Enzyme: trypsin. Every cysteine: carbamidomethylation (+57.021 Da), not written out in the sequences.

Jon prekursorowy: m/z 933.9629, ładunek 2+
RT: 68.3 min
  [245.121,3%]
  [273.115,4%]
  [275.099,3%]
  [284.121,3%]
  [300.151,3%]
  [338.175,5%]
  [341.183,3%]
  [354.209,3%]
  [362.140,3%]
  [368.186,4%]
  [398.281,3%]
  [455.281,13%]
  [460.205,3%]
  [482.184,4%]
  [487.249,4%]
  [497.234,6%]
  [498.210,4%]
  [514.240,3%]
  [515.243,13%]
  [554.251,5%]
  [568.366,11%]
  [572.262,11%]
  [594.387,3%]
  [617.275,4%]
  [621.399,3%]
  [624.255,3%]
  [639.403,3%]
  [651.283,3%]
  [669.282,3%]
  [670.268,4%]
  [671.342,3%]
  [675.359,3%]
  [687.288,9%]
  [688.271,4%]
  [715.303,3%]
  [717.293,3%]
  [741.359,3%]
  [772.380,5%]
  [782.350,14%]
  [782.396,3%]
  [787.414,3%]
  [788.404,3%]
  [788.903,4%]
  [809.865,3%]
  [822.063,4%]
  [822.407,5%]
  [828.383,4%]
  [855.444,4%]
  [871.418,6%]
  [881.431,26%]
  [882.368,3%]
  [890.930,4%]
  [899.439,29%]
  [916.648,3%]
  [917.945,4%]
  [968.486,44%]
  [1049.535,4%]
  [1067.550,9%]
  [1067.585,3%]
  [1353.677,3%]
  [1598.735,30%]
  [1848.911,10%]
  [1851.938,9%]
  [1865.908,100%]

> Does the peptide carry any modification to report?
Negative.

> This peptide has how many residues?
Residue count: 17.

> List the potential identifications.
NGTLEGDIVPGDITFYR (0.99)

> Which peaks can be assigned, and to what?
a3 (245.121), b3 (273.115), int. LEG (300.151), y2 (338.175), b4-H2O (368.186), a5 (487.249), b5-H2O (497.234), b5-NH3 (498.210), b5 (515.243), b6-H2O (554.251), b6 (572.262), b7-H2O (669.282), b7-NH3 (670.268), b7 (687.288), y13++ (741.359), b8-H2O (782.350), y14-H2O++ (788.903), y7 (871.418), b9-H2O (881.431), b9 (899.439), y8 (968.486), y9-H2O (1049.535), y9 (1067.550)